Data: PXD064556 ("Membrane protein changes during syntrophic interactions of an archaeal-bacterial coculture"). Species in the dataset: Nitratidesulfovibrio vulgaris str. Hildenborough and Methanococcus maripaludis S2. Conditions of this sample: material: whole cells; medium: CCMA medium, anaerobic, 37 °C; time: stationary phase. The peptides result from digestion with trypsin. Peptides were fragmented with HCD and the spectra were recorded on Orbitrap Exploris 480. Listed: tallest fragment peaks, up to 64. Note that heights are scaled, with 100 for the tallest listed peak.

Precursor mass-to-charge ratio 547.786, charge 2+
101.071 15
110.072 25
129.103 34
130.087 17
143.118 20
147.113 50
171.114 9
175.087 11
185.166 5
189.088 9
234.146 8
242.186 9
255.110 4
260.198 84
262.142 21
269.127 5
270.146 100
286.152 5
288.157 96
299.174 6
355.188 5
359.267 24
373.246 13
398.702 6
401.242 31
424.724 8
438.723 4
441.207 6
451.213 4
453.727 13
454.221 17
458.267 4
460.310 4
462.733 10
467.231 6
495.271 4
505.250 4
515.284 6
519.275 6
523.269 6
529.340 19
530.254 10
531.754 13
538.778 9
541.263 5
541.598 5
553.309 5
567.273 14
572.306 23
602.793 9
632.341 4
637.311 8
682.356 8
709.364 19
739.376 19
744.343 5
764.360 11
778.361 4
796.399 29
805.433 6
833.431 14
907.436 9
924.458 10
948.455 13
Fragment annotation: 147.113 is y1; 262.142 is y2; 458.267 is y4; 515.284 is y5; 572.306 is y6; 709.364 is y7; 355.188 is y7^2; 796.399 is y8; 398.702 is y8^2; 924.458 is y9; 462.733 is y9^2; 519.275 is y10^2; 171.114 is b2; 299.174 is b3; 523.269 is b5; 637.311 is b7; 833.431 is b9; 948.455 is b10; 129.103 is y1-H2O; 130.087 is y1-NH3; 907.436 is y9-NH3; 453.727 is y9-H2O^2; 454.221 is y9-NH3^2; 505.250 is b5-H2O; 143.118 is a2; 495.271 is a5; 805.433 is a9; 538.778 is precursor-H2O^2; 101.071 is immonium Q; 110.072 is immonium H
First choice: GLQSHGGPVDK
Confidence: very high, 99%
Calculated monoisotopic mass: 1093.5516 Da
Cleavages seen: 9 of 10
From protein: Selenocysteine-specific elongation factor (selB, Q72ER9)
Protein positions: 224-234
Species: Nitratidesulfovibrio vulgaris
Neutral mass: 1093.557 Da